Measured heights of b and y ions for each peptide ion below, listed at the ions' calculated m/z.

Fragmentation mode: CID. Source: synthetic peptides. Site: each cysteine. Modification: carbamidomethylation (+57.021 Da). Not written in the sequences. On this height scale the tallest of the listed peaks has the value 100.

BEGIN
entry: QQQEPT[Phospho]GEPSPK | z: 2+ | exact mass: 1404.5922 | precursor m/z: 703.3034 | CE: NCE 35
Peak	Mass	abundance	label
1	244.166	9	y2
2	257.124	3	b2
3	331.198	2	y3
4	385.183	1	b3
5	428.250	44	y4
6	446.694	2	y8²⁺
7	514.226	7	b4
8	557.293	4	y5
9	575.245	8	y10²⁺
10	611.278	4	b5
11	614.314	9	y6
12	639.274	3	y11²⁺
13	795.328	10	y7
14	892.381	100	y8
15	978.356	3	b8
16	1021.424	5	y9
17	1149.482	1	y10
18	1162.441	5	b10
END

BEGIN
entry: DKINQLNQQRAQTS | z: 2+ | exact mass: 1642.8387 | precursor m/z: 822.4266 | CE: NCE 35
Peak	Mass	abundance	label
1	335.156	10	y3
2	357.213	15	b3
3	477.754	5	b8²⁺
4	523.273	4	y9²⁺
5	541.783	5	b9²⁺
6	562.294	22	y5
7	599.315	4	b5
8	619.834	52	b10²⁺
9	644.324	10	y11²⁺
10	655.352	4	b11²⁺
11	690.353	39	y6
12	712.399	19	b6
13	719.381	37	b12²⁺
14	764.913	40	y13²⁺
15	769.905	100	b13²⁺
16	932.454	85	y8
17	954.500	11	b8
18	1045.538	58	y9
19	1082.559	16	b9
20	1173.597	24	y10
21	1238.660	24	b10
22	1287.640	45	y11
23	1309.697	6	b11
END

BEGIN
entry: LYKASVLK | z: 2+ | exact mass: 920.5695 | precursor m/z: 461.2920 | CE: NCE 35
Peak	Mass	abundance	label
1	147.113	5	y1
2	260.197	4	y2
3	277.155	14	b2
4	323.218	18	y6²⁺
5	359.265	2	y3
6	405.250	33	b3
7	446.297	10	y4
8	476.287	4	b4
9	517.334	48	y5
10	563.319	1	b5
11	645.429	100	y6
12	662.387	6	b6
13	775.471	14	b7
14	808.493	13	y7
END

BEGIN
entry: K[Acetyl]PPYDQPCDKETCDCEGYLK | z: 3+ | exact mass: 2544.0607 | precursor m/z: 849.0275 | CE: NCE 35
Peak	Mass	abundance	label
1	268.166	2	b2
2	480.282	3	y4
3	528.282	2	b4
4	609.324	1	y5
5	643.309	10	b5
6	700.811	2	b11²⁺
7	701.802	3	y11²⁺
8	751.335	2	b12²⁺
9	759.316	3	y12²⁺
10	769.355	9	y6
11	771.367	6	b6
12	831.350	11	b13²⁺
13	839.331	22	y13²⁺
14	868.420	1	b7
15	884.382	3	y7
16	887.858	15	y14²⁺
17	888.864	5	b14²⁺
18	951.887	8	y15²⁺
19	1009.400	9	y16²⁺
20	1033.400	2	b16²⁺
21	1044.412	4	y8
22	1061.911	1	b17²⁺
23	1090.932	6	y17²⁺
24	1139.458	100	y18²⁺
25	1143.478	4	b9
26	1145.460	7	y9
27	1187.985	15	y19²⁺
28	1199.985	1	b19²⁺
29	1271.573	1	b10
30	1274.503	4	y10
31	1402.598	3	y11
END

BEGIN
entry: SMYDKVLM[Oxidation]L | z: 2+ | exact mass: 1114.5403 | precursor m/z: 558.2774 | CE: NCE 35
Peak	Mass	abundance	label
1	219.080	10	b2
2	279.137	12	y2
3	362.670	3	b6²⁺
4	382.143	3	b3
5	392.221	6	y3
6	419.212	2	b7²⁺
7	449.241	6	y7²⁺
8	491.290	3	y4
9	492.730	100	b8²⁺
10	497.170	7	b4
11	514.761	1	y8²⁺
12	619.385	4	y5
13	625.265	4	b5
14	724.333	7	b6
15	734.412	10	y6
16	837.417	18	b7
17	897.475	50	y7
18	984.453	8	b8
END

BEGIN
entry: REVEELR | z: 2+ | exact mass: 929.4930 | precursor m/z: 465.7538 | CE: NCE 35
Peak	Mass	abundance	label
1	175.119	17	y1
2	286.151	3	b2
3	288.203	100	y2
4	322.156	1	b5²⁺
5	323.182	2	y5²⁺
6	378.698	2	b6²⁺
7	385.219	5	b3
8	387.703	16	y6²⁺
9	417.246	13	y3
10	514.262	18	b4
11	546.288	2	y4
12	643.305	94	b5
13	645.357	15	y5
14	756.389	16	b6
15	774.399	12	y6
END

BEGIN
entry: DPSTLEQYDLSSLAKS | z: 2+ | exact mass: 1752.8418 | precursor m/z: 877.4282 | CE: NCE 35
Peak	Mass	abundance	label
1	300.119	2	b3
2	305.182	11	y3
3	401.167	6	b4
4	418.266	10	y4
5	492.256	3	y9²⁺
6	505.298	34	y5
7	514.251	20	b5
8	556.285	4	y10²⁺
9	592.330	41	y6
10	620.806	3	y11²⁺
11	643.293	45	b6
12	677.348	6	y12²⁺
13	705.414	41	y7
14	727.872	21	y13²⁺
15	771.352	43	b7
16	819.915	38	y15²⁺
17	820.441	90	y8
18	824.907	25	b15²⁺
19	934.415	41	b8
20	983.504	67	y9
21	1049.442	32	b9
22	1111.563	64	y10
23	1162.526	47	b10
24	1240.606	100	y11
25	1249.558	31	b11
26	1336.590	13	b12
27	1353.690	31	y12
28	1449.674	23	b13
29	1454.737	21	y13
30	1520.712	52	b14
31	1541.769	6	y14
END

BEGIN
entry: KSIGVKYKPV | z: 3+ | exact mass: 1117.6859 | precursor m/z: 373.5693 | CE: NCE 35
Peak	Mass	abundance	label
1	215.139	14	y2
2	452.287	14	y8²⁺
3	495.803	100	y9²⁺
4	501.311	29	b9²⁺
5	506.297	14	y4
END

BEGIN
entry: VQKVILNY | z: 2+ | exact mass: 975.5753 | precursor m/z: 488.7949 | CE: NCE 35
Peak	Mass	abundance	label
1	182.081	26	y1
2	228.134	49	b2
3	296.124	40	y2
4	341.237	10	b6²⁺
5	356.229	9	b3
6	375.231	22	y6²⁺
7	398.258	24	b7²⁺
8	409.208	43	y3
9	439.261	14	y7²⁺
10	455.298	18	b4
11	522.292	13	y4
12	568.382	51	b5
13	621.361	14	y5
14	681.466	53	b6
15	749.456	100	y6
16	795.509	27	b7
17	877.514	10	y7
END

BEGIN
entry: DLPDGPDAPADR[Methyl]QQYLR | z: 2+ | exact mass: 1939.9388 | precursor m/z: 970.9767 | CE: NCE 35
Peak	Mass	abundance	label
1	580.812	1	y9²⁺
2	595.272	1	b6
3	616.331	63	y10²⁺
4	673.844	3	y11²⁺
5	707.383	2	y5
6	722.371	2	y12²⁺
7	750.881	100	y13²⁺
8	781.336	1	b8
9	808.395	4	y14²⁺
10	856.921	3	y15²⁺
11	877.500	8	y6
12	878.389	3	b9
13	913.463	44	y16²⁺
14	949.426	1	b10
15	1064.453	2	b11
16	1231.654	2	y10
END